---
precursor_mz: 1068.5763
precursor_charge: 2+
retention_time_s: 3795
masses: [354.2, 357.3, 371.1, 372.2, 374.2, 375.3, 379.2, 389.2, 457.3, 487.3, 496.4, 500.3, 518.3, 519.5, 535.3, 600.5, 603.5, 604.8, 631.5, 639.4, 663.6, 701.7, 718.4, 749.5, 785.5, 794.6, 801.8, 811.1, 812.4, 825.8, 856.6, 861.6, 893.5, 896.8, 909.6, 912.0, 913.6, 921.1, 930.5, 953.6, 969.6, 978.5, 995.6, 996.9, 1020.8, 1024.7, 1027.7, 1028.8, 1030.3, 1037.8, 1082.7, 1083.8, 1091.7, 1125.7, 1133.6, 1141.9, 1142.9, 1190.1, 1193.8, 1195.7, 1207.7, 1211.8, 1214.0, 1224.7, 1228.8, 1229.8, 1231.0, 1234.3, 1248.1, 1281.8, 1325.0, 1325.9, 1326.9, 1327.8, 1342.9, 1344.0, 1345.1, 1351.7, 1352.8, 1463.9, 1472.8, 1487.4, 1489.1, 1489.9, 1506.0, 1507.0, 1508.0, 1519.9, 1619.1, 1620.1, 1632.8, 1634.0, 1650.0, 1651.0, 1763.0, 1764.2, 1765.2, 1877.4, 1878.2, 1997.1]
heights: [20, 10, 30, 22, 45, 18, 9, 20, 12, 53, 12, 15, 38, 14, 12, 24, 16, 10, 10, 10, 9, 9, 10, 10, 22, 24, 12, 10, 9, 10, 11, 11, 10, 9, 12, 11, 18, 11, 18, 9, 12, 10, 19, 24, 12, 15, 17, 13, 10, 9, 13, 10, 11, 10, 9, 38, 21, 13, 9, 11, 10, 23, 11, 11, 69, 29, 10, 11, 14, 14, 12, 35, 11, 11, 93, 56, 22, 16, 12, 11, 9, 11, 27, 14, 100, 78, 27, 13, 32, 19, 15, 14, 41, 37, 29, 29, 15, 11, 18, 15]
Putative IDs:
1. FLQEIYNSNNQK(cam)IINLK - fairly high, 90%
Modified residues: carbamidomethylation on K12 | Formula: C96H154N26O29 | Intensity explained: 60% | Backbone bonds with an ion: 12 of 16 | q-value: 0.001 | Observed mass: 2135.138 Da | Residues the ladder does not order: F1-Q3, N15-K17
Peaks accounted for: 357.3 [y3-17] | 374.2 [y3] | 389.2 [b3] | 487.3 [y4] | 500.3 [b4-18] | 518.3 [b4] | 519.5 [b4 M+1] | 600.5 [y5] | 603.5 [a5] | 631.5 [b5] | 785.5 [y6] | 794.6 [b6] | 896.8 [y7-17] | 913.6 [y7] | 978.5 [b8-17] | 995.6 [b8] | 1027.7 [y8] | 1028.8 [y8 M+1] | 1091.7 [b9-18] | 1141.9 [y9] | 1142.9 [y9 M+1] | 1228.8 [y10] | 1229.8 [y10 M+1] | 1325.9 [y11-17] | 1326.9 [y11-17 M+1] | 1342.9 [y11] | 1344.0 [y11 M+1] | 1351.7 [b11] | 1352.8 [b11 M+1] | 1506.0 [y12] | 1507.0 [y12 M+1] | 1519.9 [b12-17] | 1619.1 [y13] | 1620.1 [y13 M+1] | 1632.8 [b13-17] | 1634.0 [b13-17 M+1] | 1650.0 [b13] | 1651.0 [b13 M+1] | 1763.0 [b14] | 1764.2 [b14 M+1]

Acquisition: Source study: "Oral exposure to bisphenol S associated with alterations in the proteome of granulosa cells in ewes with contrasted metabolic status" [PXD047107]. The sample originates from Ovis aries. Experimental condition: strain: Ile-de-France; material: granulosa cells from preovulatory follicles; fraction: gel band 3. Proteolysis: trypsin. The measurements were made on LTQ Orbitrap Velos. Fragment tolerance: 0.5 m/z.